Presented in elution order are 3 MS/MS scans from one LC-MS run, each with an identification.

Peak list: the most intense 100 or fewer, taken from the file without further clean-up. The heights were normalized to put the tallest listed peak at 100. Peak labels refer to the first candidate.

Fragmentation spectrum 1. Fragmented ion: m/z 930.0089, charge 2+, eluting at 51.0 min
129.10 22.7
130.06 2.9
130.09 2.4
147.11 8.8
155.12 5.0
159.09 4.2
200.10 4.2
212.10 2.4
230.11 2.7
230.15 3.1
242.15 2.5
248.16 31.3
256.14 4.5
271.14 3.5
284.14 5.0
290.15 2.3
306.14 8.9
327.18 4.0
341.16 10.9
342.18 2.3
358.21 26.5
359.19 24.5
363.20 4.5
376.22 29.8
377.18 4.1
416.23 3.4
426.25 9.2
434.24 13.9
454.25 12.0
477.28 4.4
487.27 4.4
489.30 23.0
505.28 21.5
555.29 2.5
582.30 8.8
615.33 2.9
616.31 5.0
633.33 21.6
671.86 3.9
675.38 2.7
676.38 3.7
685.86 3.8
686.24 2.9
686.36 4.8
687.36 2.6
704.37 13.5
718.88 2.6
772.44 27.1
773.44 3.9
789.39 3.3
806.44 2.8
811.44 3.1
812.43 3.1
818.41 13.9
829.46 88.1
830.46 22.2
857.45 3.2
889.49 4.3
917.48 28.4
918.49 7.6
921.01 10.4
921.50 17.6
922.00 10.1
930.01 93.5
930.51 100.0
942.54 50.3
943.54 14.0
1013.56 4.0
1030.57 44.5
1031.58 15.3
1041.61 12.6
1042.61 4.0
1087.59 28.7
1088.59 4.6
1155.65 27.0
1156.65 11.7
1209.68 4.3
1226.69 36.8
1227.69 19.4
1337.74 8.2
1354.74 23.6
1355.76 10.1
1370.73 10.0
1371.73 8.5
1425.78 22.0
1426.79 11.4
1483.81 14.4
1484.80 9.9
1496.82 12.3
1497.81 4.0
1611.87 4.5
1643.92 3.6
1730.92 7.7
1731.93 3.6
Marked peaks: 147.11 (y1 +K), 248.16 (y2 +T), 376.22 (y3 +Q), 489.30 (y4 +I), 675.38 (y5 +W), 772.44 (y6 +P), 829.46 (y7 +G), 942.54 (y8 +I), 1041.61 (y9 +V), 1155.65 (y10 +N), 1226.69 (y11 +A), 1354.74 (y12 +Q), 1425.78 (y13 +A), 1496.82 (y14 +A), 1730.92 (y16 +SF), 363.20 (b3 +KSF), 434.24 (b4 +A), 505.28 (b5 +A), 633.33 (b6 +Q), 704.37 (b7 +A), 818.41 (b8 +N), 917.48 (b9 +V), 1030.57 (b10 +I), 1087.59 (b11 +G), 1370.73 (b13 +PW), 685.86 (b13++), 1483.81 (b14 +I), 1611.87 (b15 +Q), 806.44 (b15++), 129.10 (y1-H2O), 130.09 (y1-NH3), 230.15 (y2-H2O), 358.21 (y3-H2O), 359.19 (y3-NH3), 812.43 (y7-NH3), 1209.68 (y11-NH3), 857.45 (y16-NH3++), 416.23 (b4-H2O), 487.27 (b5-H2O), 615.33 (b6-H2O), 616.31 (b6-NH3), 686.36 (b7-H2O), 477.28 (a5), 676.38 (a7), 889.49 (a9), 921.01 (parent-H2O++), 921.50 (parent-NH3++), 930.01 (parent++), 200.10 (int AQ), 212.10 (int QT-H2O), 230.11 (int QT), 242.15 (int IQ), 256.14 (int PW-CO), 271.14 (int AAQ), 284.14 (int PW), 290.15 (int FAA), 306.14 (int SFA), 341.16 (int GPW), 342.18 (int AAQA), 377.18 (int SFAA), 454.25 (int IGPW), 159.09 (W immonium), 687.36 (b7-H2O 13C), 773.44 (y6 13C), 830.46 (y7 13C), 918.49 (b9 13C), 922.00 (parent-NH3++ 13C), 930.51 (parent++ 13C), 943.54 (y8 13C), 1031.58 (b10 13C), 1042.61 (y9 13C), 1088.59 (b11 13C), 1156.65 (y10 13C), 1227.69 (y11 13C), 1371.73 (b13 13C), 1426.79 (y13 13C), 1484.80 (b14 13C), 1497.81 (y14 13C), 1731.93 (y16 13C)
Interpretation: KSFAAQANVIGPWIQTK
Match confidence: high
Other candidates: -
Mods: none
Explained intensity: 94%

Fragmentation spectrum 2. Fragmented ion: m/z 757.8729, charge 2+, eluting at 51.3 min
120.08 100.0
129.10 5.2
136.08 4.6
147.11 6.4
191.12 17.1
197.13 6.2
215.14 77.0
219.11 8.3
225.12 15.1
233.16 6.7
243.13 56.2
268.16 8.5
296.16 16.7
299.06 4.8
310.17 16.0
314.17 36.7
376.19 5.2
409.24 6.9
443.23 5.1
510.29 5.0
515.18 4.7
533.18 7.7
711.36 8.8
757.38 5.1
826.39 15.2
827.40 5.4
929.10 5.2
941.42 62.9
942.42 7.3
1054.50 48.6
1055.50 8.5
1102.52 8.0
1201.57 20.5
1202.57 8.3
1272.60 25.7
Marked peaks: 147.11 (y1 +K), 310.17 (y2 +Y), 409.24 (y3 +V), 510.29 (y4 +T), 711.36 (y6 +SN), 826.39 (y7 +D), 941.42 (y8 +D), 1054.50 (y9 +L), 1201.57 (y10 +F), 1272.60 (y11 +A), 243.13 (b2 +EL), 314.17 (b3 +A), 129.10 (y1-H2O), 225.12 (b2-H2O), 296.16 (b3-H2O), 443.23 (b4-H2O), 215.14 (a2), 191.12 (int AF-CO), 219.11 (int AF), 376.19 (int FLD), 120.08 (F immonium), 136.08 (Y immonium), 827.40 (y7 13C), 942.42 (y8 13C), 1055.50 (y9 13C), 1202.57 (y10 13C)
Interpretation: ELAFLDDSNTVYK
Match confidence: high
Other candidates: -
Mods: none
Explained intensity: 91%

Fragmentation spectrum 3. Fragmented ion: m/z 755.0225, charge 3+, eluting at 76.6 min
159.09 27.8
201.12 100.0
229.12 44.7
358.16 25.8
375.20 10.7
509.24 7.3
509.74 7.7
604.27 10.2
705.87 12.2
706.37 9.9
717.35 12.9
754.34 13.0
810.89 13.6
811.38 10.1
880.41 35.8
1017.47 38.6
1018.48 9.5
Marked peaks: 375.20 (y3 +AER), 604.27 (y5 +ND), 717.35 (y6 +I), 880.41 (y7 +Y), 1017.47 (y8 +H), 509.24 (y8++), 810.89 (y13++), 229.12 (b2 +DL), 358.16 (b3 +E), 201.12 (a2), 159.09 (W immonium), 509.74 (y8++ 13C), 811.38 (y13++ 13C)
Interpretation: DLEWVIFDEVHYINDAER
Match confidence: fairly high
Other candidates: -
Mods: none
Explained intensity: 89%

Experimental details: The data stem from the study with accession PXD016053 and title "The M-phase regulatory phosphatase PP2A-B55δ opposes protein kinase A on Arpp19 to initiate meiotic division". Sample organism: Xenopus laevis. Protease used: trypsin. Data were collected on Q Exactive Plus.